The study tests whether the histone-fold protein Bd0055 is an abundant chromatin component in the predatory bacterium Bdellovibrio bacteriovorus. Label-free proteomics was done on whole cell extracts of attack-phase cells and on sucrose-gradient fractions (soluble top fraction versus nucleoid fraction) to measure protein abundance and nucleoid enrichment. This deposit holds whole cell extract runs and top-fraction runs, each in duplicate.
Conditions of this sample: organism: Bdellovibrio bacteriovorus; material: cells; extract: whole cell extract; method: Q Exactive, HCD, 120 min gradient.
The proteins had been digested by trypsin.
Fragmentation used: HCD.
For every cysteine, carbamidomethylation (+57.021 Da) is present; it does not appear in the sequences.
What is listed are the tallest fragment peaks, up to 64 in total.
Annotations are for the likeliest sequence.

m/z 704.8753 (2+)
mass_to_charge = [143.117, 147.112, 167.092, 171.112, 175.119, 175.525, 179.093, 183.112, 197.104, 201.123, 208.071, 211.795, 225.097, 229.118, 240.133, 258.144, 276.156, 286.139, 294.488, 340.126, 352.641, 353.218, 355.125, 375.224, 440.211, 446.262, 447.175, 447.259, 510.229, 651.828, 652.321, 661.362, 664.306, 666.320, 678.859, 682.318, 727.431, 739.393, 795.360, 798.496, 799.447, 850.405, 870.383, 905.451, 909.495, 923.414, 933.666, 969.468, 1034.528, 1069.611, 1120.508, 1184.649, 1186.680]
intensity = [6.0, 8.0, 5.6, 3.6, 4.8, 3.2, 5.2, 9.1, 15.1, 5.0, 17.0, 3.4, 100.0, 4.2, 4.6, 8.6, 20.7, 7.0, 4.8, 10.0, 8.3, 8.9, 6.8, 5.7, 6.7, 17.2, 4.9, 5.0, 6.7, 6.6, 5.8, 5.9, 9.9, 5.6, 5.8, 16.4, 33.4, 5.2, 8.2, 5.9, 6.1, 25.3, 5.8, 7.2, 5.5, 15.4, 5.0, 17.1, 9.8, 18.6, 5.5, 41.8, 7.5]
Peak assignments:
m/z 147.112: y1
m/z 276.156: y2
m/z 375.224: y3
m/z 446.262: y4
m/z 727.431: y7
m/z 1069.611: y11
m/z 1184.649: y12
m/z 661.362: y13++
m/z 225.097: b2
m/z 340.126: b3
m/z 510.229: b5
m/z 682.318: b7
m/z 850.405: b9
m/z 1034.528: b11
m/z 258.144: y2-H2O
m/z 664.306: b7-H2O
m/z 197.104: a2
m/z 143.117: internal GL-CO
m/z 171.112: internal GL
m/z 201.123: internal VE-CO
m/z 229.118: internal VE
m/z 240.133: internal APA
m/z 286.139: internal DGL
m/z 353.218: internal APAI
First choice: SHDGLTAPAIAVEK
Chance of being right: 99%
Next best: none close
Modifications: none
Monoisotopic mass: 1407.7358 Da
Precursor mass error: +0.2 ppm
Matched intensity: 66%
From protein: Large ribosomal subunit protein bL32 (rpmF, Q6MLJ4)
Taxon: Bdellovibrio bacteriovorus
Observed mass: 1407.736 Da
Stretches of unproven order: G4-L5, T6-A7, P8-A9